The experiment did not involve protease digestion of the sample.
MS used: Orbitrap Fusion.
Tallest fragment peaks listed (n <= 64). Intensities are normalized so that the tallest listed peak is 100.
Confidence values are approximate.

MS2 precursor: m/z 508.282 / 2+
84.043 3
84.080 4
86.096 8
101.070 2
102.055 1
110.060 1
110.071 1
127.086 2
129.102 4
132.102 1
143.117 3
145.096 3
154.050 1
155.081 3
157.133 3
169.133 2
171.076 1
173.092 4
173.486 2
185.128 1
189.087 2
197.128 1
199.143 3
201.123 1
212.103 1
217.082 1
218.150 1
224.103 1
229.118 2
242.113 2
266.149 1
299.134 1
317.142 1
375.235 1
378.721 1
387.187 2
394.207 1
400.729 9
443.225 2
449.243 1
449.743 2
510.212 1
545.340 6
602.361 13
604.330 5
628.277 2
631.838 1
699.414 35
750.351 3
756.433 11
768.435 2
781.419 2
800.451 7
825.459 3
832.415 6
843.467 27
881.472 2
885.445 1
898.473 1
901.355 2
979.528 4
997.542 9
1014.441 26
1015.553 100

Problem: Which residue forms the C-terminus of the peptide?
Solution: V, that is, valine.

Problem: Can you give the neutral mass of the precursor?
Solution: Using (m/z − 1.00728) × 2, the mass is 1014.549 Da.

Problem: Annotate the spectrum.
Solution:
m/z 86.10: immonium L/I
m/z 145.10: a2+
m/z 155.08: b2-H2O+
m/z 173.09: b2+
m/z 201.12: y2-H2O+
m/z 212.10: internal GPG
m/z 242.11: b3-H2O+
m/z 299.13: b4-H2O+
m/z 317.14: b4+
m/z 375.24: y3+
m/z 378.72: y8++
m/z 449.74: b10++
m/z 545.34: y5+
m/z 602.36: y6+
m/z 699.41: y7+
m/z 756.43: y8+
m/z 825.46: y9-H2O+
m/z 843.47: y9+
m/z 898.47: b10+
m/z 1015.55: p+

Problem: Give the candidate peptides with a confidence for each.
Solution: ATSGPGGIRTV
Match probability: 0.99
Other possibilities: -

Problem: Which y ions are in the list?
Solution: y3, y5, y6, y7, y8 and y9.

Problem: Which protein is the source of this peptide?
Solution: Nuclear pore complex protein Nup133 (NUP133, Q8WUM0), residues 767 to 777.

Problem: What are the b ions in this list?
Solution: b2, b4 and b10.

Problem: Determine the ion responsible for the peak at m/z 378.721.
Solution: You are looking at y8++ at m/z 378.721, which corresponds to the last 8 residues (GPGGIRTV), charge 2+.